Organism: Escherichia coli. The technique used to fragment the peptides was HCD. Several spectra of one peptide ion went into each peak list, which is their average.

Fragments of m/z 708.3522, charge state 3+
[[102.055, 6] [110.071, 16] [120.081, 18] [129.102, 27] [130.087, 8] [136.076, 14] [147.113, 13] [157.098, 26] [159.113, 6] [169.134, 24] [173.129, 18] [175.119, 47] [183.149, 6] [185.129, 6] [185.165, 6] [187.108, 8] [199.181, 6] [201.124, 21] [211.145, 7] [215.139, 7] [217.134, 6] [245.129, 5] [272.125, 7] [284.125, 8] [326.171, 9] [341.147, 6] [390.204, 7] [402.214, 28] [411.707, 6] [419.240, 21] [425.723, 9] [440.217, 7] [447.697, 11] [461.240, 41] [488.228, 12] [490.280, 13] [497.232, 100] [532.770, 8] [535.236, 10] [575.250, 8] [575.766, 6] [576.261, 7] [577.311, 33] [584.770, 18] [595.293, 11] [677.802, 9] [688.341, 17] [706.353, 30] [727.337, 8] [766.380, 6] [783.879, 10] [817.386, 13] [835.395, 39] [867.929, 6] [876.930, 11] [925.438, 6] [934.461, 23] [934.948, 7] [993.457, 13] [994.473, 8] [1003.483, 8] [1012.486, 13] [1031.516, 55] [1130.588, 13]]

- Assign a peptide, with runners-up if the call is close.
  VGVDSVLVADVPVEESAPFR with a potassium ion in place of a proton (+37.956 Da); the site is not settled (confidence 99%)

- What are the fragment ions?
  y9 1031.516
y1 175.119
y7 835.395
y5 577.311
y6 706.353
y3-NH3 402.214
a2 129.102
b2 157.098
y8 934.461
y3 419.240
Imm-F 120.081
y6-H2O 688.341
y4 490.280
b10 993.457
y10 1130.588
y7-H2O 817.386
y19++ 1012.486
y16++ 876.930
y14++ 783.879
internal-PVE 326.171
y12++ 677.802
y19-H2O++ 1003.483
b10 isotope 994.473
internal-SV 187.108
y13++ 727.337
b5-H2O 440.217
internal-GVD 272.125
Imm-E 102.055
internal-PF-CO 217.134
y17-H2O++ 925.438
y16-H2O++ 867.929
internal-SV-CO 159.113
internal-PF 245.129

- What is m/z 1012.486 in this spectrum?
  Ion: y19++. m/z: 1012.486. Corresponds to the last 19 residues (GVDSVLVADVPVEESAPFR), charge 2+.